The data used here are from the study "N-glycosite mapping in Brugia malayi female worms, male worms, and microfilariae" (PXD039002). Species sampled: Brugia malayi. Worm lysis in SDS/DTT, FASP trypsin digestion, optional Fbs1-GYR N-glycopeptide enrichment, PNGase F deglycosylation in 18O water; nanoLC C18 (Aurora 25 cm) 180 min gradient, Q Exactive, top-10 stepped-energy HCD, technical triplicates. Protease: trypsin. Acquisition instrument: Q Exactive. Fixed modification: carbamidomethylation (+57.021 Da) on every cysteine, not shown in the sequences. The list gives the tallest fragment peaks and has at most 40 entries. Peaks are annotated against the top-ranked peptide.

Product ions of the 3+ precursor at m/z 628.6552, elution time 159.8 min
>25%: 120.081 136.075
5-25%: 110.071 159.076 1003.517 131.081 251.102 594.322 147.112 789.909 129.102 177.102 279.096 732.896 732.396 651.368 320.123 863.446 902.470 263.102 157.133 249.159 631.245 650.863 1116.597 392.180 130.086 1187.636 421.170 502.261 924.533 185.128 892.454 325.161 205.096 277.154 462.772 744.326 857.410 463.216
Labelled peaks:
* 120.08 = Imm-F
* 136.08 = Imm-Y
* 110.07 = Imm-H
* 159.08 = b2
* 1003.52 = y9
* 131.08 = a2
* 251.10 = int. DY-CO
* 594.32 = y11^2
* 147.11 = y1
* 789.91 = y14^2
* 129.10 = y1-H2O
* 177.10 = int. GF-CO
* 279.10 = int. DY
* 732.90 = y13^2 13C
* 732.40 = y13^2
* 651.37 = y5
* 320.12 = int. GFD
* 863.45 = y15^2
* 902.47 = y8
* 263.10 = int. FD
* 157.13 = int. IA-CO
* 249.16 = int. YI-CO
* 650.86 = y12^2
* 1116.60 = y10
* 392.18 = int. DYI
* 130.09 = y1-NH3
* 1187.64 = y11
* 421.17 = b4
* 502.26 = y9^2
* 185.13 = int. IA
* 205.10 = int. GF
* 277.15 = int. YI
* 463.22 = int. DYIA
Candidate peptides: {"TGFDYIAITGGHYDLIK": "99%"}
Modified residues: none | Monoisotopic mass: 1882.9465 Da | Mass error: -1.5 ppm | Cleavages seen: 10 of 16 | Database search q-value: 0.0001 | Source protein: Oxidored_FMN domain-containing protein (Bm7866, A0A4E9ETA3) | Location: 273-289